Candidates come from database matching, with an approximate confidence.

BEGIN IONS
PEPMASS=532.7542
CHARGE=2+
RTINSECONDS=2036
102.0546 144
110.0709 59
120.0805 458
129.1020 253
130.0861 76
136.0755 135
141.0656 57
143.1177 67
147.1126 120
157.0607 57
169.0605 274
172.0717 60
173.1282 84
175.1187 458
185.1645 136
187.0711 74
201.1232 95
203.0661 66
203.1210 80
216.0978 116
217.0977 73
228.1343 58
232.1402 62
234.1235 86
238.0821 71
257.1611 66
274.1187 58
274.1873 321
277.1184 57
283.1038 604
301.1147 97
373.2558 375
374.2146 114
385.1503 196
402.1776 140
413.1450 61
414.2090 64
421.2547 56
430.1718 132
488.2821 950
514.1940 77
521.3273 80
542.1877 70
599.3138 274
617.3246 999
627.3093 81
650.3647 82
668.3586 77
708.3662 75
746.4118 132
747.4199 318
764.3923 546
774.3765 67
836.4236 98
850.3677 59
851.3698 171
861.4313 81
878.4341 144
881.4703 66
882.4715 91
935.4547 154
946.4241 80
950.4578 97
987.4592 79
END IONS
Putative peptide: EGNFEDVVR
Probability: 0.99
Other contenders: none
Mods: none
Formula: C45H69N13O17
Theoretical neutral mass: 1063.4934 Da
Mass error: +0.4 ppm
Share of listed intensity explained: 59%
Backbone bonds with an ion: 8 of 8
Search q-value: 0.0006
Neutral mass: 1063.494 Da
Order not shown by the fragments: none
Labelled peaks:
617.32 y5
488.28 y4
283.10 b3-18
764.39 y6
120.08 imm F
175.12 y1
373.26 y3
274.19 y2
599.31 y5-18
169.06 b2-18
935.45 y8
102.05 a1
878.43 y7
430.17 b4-18
301.11 b3
187.07 b2
257.16 y2-17
172.07 GN internal
277.12 FE internal

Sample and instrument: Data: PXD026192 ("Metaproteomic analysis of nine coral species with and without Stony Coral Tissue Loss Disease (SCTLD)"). The digestion used trypsin. Note that the instrument was Orbitrap Fusion Lumos.